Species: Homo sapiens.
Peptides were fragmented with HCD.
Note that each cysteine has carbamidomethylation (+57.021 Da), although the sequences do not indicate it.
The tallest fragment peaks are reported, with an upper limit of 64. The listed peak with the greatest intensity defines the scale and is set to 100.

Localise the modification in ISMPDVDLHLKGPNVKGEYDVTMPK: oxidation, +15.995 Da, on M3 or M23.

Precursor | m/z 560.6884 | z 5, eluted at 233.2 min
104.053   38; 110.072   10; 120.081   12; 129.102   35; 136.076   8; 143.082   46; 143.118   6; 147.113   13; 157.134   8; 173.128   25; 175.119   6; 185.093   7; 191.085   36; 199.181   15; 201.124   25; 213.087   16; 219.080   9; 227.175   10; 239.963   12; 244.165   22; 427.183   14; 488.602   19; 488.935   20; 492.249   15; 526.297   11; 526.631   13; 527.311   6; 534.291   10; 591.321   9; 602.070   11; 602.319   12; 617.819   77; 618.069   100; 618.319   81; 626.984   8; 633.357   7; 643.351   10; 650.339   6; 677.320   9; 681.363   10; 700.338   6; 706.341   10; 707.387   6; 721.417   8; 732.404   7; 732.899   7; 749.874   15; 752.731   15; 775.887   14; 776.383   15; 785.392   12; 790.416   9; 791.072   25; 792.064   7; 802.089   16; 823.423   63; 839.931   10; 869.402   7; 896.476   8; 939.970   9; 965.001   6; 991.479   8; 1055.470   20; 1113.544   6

Assigned site M23: ISMPDVDLHLKGPNVKGEYDVTM[Oxidation]PK. What is seen for y4 at 492.249, y21^3+ at 791.072 and y9 at 1055.470 fits M23 and does not fit M3.

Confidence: 99%
Annotation: 104.053 (immonium M); 110.072 (immonium H); 129.102 (y1-H2O); 136.076 (immonium Y); 147.113 (y1); 173.128 (a2); 201.124 (b2); 244.165 (y2); 427.183 (internal PDVD); 492.249 (y4); 591.321 (y5); 681.363 (y18^3+); 706.341 (y6); 752.731 (y20^3+); 775.887 (y14^2+); 776.383 (y14^2+ isotope); 791.072 (y21^3+); 823.423 (y22^3+); 839.931 (y15^2+); 869.402 (y7); 896.476 (y16^2+); 965.001 (y17^2+); 991.479 (y9-CH4SO); 1055.470 (y9)